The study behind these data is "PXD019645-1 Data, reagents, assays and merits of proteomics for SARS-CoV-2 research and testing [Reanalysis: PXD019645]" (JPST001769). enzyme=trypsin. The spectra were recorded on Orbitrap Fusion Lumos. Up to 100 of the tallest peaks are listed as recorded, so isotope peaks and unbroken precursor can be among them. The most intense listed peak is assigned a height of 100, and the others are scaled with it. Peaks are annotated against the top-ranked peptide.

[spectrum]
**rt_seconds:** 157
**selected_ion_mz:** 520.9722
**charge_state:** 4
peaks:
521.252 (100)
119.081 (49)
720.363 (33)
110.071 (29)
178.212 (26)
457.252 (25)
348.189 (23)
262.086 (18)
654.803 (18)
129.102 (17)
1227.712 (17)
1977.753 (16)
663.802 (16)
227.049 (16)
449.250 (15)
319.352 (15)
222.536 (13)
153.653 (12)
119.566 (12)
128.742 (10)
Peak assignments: 720.363 -> y8, 110.071 -> Imm-H, 348.189 -> y4, 262.086 -> b2, 654.803 -> y14-H2O^2, 129.102 -> y1-H2O, 663.802 -> y14^2
Sequence: TC(cam)SSMTSHGSSHTSGVESGGK
Reliability: 60%
Other candidates: another sequence or form (40%)